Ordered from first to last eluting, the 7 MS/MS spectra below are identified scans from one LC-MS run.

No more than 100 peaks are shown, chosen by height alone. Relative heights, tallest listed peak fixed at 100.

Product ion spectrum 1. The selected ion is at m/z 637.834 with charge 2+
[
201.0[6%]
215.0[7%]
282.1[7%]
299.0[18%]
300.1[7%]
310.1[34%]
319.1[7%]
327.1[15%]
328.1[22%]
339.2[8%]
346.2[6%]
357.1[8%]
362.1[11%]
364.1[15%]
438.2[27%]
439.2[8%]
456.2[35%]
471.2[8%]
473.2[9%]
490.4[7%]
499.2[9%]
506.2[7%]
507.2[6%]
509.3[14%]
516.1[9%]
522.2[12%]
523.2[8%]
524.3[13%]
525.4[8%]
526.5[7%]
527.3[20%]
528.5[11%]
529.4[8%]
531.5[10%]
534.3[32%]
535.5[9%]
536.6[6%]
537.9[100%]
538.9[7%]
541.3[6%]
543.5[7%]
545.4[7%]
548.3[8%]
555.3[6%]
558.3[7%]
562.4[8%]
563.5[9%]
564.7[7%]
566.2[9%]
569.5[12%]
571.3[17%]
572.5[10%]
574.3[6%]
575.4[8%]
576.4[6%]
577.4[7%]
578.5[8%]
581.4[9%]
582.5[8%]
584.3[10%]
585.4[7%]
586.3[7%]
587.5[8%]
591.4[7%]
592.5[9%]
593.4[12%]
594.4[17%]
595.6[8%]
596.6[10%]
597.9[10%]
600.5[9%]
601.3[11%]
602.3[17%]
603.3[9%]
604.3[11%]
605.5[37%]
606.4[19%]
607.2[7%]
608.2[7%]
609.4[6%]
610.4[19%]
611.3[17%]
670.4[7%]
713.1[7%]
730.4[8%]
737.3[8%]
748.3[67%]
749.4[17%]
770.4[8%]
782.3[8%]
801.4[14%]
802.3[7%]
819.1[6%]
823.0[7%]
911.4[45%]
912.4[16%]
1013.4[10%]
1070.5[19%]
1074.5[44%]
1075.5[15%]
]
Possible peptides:
1) SIYYITGDSKK (confidence 0.98)
PTMs: none
Theoretical neutral mass: 1273.6554 Da
Order not fixed by the main ion series: I5-T6, G7-D8, S9-K11
Assignments: 362.1 (y_3) | 534.3 (y_5) | 748.3 (y_7) | 911.4 (y_8) | 456.2 (y_8 2+) | 1074.5 (y_9) | 537.9 (y_9 2+) | 594.4 (y_10 2+) | 201.0 (b_2) | 364.1 (b_3) | 527.3 (b_4) | 730.4 (y_7-H2O) | 346.2 (b_3-H2O) | 499.2 (a_4) | 770.4 (a_7) | 749.4 (y_7 isotope) | 912.4 (y_8 isotope) | 1075.5 (y_9 isotope)

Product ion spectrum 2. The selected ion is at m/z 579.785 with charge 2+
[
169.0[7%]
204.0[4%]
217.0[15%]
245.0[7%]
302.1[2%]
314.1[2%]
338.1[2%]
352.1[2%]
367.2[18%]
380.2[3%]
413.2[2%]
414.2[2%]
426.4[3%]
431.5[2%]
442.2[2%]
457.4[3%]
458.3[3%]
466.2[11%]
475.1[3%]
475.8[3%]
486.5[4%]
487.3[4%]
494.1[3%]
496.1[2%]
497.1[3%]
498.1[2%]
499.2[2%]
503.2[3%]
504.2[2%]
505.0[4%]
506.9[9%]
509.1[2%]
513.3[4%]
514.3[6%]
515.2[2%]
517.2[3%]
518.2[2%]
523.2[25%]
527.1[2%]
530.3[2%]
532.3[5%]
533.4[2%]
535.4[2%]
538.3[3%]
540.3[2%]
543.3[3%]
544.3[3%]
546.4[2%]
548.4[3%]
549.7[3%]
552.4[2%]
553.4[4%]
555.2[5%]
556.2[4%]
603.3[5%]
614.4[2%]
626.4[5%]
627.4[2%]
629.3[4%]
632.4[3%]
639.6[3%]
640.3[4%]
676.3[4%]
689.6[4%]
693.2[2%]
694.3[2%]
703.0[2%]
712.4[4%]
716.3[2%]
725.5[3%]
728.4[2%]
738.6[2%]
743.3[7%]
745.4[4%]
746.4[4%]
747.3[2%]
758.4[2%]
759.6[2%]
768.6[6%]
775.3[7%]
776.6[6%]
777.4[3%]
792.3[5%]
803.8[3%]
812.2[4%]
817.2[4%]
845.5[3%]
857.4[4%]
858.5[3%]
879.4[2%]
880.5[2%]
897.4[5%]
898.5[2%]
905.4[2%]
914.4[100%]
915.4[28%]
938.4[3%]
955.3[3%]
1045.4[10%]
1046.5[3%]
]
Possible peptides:
1) IMGNNYVYGK (confidence 0.99)
PTMs: none
Theoretical neutral mass: 1157.5539 Da
Order not fixed by the main ion series: G9-K10
Assignments: 204.0 (y_2) | 367.2 (y_3) | 466.2 (y_4) | 629.3 (y_5) | 743.3 (y_6) | 857.4 (y_7) | 914.4 (y_8) | 1045.4 (y_9) | 523.2 (y_9 2+) | 245.0 (b_2) | 302.1 (b_3) | 693.2 (b_6) | 792.3 (b_7) | 955.3 (b_8) | 897.4 (y_8-NH3) | 676.3 (b_6-NH3) | 775.3 (b_7-NH3) | 938.4 (b_8-NH3) | 217.0 (a_2) | 858.5 (y_7 isotope) | 898.5 (y_8-NH3 isotope) | 915.4 (y_8 isotope) | 1046.5 (y_9 isotope)

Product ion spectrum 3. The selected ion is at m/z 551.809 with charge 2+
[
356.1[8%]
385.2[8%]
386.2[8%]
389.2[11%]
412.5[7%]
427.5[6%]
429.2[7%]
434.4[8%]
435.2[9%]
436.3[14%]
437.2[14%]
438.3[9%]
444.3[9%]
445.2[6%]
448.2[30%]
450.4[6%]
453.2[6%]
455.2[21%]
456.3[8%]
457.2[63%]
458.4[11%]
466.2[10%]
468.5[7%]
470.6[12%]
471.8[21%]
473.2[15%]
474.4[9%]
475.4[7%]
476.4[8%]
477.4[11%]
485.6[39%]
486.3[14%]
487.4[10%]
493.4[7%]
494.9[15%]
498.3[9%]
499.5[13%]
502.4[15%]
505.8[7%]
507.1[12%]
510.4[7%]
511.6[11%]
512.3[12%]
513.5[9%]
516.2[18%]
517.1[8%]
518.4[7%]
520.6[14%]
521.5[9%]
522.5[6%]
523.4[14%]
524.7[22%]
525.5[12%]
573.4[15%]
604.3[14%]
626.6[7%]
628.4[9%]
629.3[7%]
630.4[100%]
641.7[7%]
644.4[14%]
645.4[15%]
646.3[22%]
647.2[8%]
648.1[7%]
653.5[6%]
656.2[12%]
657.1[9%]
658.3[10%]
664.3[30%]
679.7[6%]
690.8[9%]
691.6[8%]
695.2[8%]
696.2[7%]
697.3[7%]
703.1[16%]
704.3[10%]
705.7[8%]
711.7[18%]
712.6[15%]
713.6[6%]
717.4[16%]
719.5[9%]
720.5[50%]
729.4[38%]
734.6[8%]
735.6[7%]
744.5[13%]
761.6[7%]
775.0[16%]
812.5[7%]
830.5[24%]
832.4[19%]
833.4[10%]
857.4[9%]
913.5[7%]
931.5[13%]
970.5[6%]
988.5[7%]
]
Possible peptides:
1) GNTTVGALLEK (confidence 0.99)
PTMs: none
Theoretical neutral mass: 1101.6030 Da
Order not fixed by the main ion series: G1-N2, L9-K11
Assignments: 389.2 (y_3) | 502.4 (y_4) | 573.4 (y_5) | 630.4 (y_6) | 729.4 (y_7) | 830.5 (y_8) | 931.5 (y_9) | 473.2 (b_5) | 812.5 (y_8-H2O) | 913.5 (y_9-H2O) | 457.2 (y_9-H2O 2+) | 356.1 (b_4-H2O) | 455.2 (b_5-H2O) | 512.3 (b_6-H2O) | 697.3 (b_8-NH3)

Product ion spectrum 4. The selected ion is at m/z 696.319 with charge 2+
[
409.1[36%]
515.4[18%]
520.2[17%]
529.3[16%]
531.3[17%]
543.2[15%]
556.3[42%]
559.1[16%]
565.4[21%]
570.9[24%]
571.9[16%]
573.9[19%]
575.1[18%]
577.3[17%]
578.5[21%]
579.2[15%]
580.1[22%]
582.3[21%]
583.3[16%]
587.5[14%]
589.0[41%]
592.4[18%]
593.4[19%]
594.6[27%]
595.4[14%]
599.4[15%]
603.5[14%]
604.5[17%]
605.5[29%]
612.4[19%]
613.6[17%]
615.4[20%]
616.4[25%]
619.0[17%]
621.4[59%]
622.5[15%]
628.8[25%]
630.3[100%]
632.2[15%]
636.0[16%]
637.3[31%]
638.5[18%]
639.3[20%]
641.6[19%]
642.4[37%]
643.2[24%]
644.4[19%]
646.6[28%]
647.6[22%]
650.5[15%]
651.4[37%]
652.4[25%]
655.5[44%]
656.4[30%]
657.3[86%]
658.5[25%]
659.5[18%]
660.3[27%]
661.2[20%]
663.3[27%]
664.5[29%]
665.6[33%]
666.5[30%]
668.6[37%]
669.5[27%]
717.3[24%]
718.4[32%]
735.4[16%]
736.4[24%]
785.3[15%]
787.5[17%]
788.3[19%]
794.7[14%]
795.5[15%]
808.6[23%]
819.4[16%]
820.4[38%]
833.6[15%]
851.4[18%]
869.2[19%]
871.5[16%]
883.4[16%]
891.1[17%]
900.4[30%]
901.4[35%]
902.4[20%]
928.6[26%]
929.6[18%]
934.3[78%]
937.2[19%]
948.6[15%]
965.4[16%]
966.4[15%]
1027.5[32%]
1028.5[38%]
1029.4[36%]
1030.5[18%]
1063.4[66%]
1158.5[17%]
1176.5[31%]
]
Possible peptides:
1) NTLENYTFSM(+15.99)R (confidence 0.99)
PTMs: oxidation on M10
Theoretical neutral mass: 1390.6187 Da
Order not fixed by the main ion series: N1-T2, S9-R11
Assignments: 409.1 (y_3) | 556.3 (y_4) | 657.3 (y_5) | 820.4 (y_6) | 934.3 (y_7) | 1063.4 (y_8) | 1176.5 (y_9) | 589.0 (y_9 2+) | 735.4 (b_6) | 1158.5 (y_9-H2O) | 717.3 (b_6-H2O) | 965.4 (b_8-H2O) | 639.3 (y_5-H2O or y_10 2+) | 658.5 (y_5 isotope)

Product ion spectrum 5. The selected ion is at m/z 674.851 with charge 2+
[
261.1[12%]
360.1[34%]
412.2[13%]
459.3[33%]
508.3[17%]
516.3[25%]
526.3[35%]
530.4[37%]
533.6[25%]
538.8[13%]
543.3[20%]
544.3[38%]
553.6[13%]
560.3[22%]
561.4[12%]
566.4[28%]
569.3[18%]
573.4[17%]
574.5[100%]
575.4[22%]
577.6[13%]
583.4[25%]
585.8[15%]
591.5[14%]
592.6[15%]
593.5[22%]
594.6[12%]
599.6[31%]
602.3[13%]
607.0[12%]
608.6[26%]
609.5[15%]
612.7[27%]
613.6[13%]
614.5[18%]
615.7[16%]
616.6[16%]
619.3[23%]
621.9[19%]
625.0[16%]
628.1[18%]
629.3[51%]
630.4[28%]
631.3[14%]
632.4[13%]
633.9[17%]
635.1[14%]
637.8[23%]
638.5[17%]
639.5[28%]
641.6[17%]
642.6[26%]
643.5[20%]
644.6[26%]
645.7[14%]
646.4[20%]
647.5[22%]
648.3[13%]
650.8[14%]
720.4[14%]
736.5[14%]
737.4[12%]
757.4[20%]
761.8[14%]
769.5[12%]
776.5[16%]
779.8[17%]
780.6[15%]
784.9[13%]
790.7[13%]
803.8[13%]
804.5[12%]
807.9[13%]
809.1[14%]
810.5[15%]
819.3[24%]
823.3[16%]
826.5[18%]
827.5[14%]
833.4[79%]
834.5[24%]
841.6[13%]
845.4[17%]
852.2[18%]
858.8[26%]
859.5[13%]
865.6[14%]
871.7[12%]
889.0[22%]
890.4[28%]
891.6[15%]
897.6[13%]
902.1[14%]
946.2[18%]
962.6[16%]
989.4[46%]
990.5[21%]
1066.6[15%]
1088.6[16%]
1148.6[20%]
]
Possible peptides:
1) AEWEGFVAVVNK (confidence 0.99)
PTMs: none
Theoretical neutral mass: 1347.6823 Da
Order not fixed by the main ion series: A1-E2, N11-K12
Assignments: 261.1 (y_2) | 360.1 (y_3) | 459.3 (y_4) | 530.4 (y_5) | 629.3 (y_6) | 776.5 (y_7) | 833.4 (y_8) | 962.6 (y_9) | 1148.6 (y_10) | 574.5 (y_10 2+) | 516.3 (b_4) | 573.4 (b_5) | 720.4 (b_6) | 819.3 (b_7) | 890.4 (b_8) | 989.4 (b_9) | 1088.6 (b_10) | 630.4 (y_6 isotope) | 834.5 (y_8 isotope) | 891.6 (b_8 isotope) | 990.5 (b_9 isotope)

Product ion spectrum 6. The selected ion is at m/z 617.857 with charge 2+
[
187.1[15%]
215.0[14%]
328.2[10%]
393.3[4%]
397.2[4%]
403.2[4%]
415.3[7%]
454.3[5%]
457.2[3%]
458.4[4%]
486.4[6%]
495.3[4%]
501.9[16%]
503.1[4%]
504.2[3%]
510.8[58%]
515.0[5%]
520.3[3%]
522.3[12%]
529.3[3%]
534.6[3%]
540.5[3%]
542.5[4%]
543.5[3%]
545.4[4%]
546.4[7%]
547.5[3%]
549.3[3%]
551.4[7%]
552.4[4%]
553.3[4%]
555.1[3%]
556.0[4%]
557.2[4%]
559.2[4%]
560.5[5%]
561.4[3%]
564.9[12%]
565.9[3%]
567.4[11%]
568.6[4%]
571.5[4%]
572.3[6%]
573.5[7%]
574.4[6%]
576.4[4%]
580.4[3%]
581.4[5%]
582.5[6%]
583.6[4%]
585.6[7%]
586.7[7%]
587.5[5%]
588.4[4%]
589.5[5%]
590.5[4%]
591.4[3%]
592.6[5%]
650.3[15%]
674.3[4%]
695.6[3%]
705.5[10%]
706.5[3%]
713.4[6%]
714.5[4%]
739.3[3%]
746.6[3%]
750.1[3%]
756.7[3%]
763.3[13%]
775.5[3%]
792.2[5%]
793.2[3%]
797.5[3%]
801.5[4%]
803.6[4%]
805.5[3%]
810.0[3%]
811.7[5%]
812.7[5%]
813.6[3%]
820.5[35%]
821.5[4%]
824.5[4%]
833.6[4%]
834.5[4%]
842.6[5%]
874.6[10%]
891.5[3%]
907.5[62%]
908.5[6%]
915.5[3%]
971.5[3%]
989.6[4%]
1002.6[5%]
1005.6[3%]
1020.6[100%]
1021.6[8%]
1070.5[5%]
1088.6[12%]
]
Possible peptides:
1) TILSGLQEFVK (confidence 0.99)
PTMs: none
Theoretical neutral mass: 1233.6969 Da
Order not fixed by the main ion series: T1-I2
Assignments: 393.3 (y_3) | 522.3 (y_4) | 650.3 (y_5) | 763.3 (y_6) | 820.5 (y_7) | 907.5 (y_8) | 1020.6 (y_9) | 510.8 (y_9 2+) | 215.0 (b_2) | 328.2 (b_3) | 415.3 (b_4) | 713.4 (b_7) | 989.6 (b_9) | 1088.6 (b_10) | 1002.6 (y_9-H2O) | 501.9 (y_9-H2O 2+) | 397.2 (b_4-H2O) | 824.5 (b_8-H2O) | 971.5 (b_9-H2O) | 1070.5 (b_10-H2O) | 187.1 (a_2) | 567.4 (y_10 2+ or b_6-H2O) | 714.5 (b_7 isotope) | 821.5 (y_7 isotope) | 908.5 (y_8 isotope) | 1021.6 (y_9 isotope)

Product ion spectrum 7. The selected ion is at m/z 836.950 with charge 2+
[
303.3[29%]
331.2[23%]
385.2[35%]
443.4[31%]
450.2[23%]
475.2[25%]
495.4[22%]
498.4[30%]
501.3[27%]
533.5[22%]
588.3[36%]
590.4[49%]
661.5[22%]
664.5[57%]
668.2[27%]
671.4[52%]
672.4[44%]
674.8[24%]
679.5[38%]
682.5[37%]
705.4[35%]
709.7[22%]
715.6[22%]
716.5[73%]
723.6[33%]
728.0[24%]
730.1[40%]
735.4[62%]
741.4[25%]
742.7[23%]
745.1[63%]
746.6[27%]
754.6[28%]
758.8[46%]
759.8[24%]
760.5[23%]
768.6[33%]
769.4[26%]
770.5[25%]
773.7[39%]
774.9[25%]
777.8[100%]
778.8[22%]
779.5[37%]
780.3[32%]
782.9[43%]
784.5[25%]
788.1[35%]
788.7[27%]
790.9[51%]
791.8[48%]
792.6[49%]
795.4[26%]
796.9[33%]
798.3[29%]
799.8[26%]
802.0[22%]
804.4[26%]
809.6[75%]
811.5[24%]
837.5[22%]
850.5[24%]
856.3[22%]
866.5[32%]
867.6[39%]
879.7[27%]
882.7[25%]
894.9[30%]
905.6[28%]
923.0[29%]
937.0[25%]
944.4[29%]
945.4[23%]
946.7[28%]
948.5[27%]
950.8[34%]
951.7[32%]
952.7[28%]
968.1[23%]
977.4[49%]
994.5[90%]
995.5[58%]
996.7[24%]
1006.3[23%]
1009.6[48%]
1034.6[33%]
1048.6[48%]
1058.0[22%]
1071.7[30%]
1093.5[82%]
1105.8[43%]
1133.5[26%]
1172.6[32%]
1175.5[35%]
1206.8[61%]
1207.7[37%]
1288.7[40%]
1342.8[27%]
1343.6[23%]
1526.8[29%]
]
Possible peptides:
1) LAGPQLVQMFIGDGAR (confidence 0.99)
PTMs: none
Theoretical neutral mass: 1671.8767 Da
Order not fixed by the main ion series: L1-A2, G12-D13, G14-R16
Assignments: 303.3 (y_3) | 475.2 (y_5) | 588.3 (y_6) | 735.4 (y_7) | 866.5 (y_8) | 994.5 (y_9) | 1093.5 (y_10) | 1206.8 (y_11) | 668.2 (y_12 2+) | 716.5 (y_13 2+) | 745.1 (y_14 2+) | 679.5 (b_7) | 450.2 (b_5-NH3) | 661.5 (b_7-H2O) | 995.5 (y_9 isotope) | 1207.7 (y_11 isotope)

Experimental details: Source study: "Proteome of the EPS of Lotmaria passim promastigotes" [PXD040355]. Late-log promastigotes were incubated 16 h in serum-free BHT. The supernatant was filtered and ultracentrifuged at 100,000 x g. The pellet was concentrated by short SDS-PAGE, in-gel trypsin digested, desalted on C18, and analysed by reversed-phase LC-MS/MS on an LTQ Orbitrap Velos. Sample conditions: organism: Lotmaria passim; material: extracellular polymeric substances with extracellular vesicles from promastigotes; time: late-log phase; extract: 100,000 x g ultracentrifugation pellet, in-gel trypsin digest. The digesting enzyme was trypsin. MS/MS on LTQ Orbitrap Velos, fragmentation by CID. Low-resolution MS/MS; allow 0.5 m/z on fragment masses.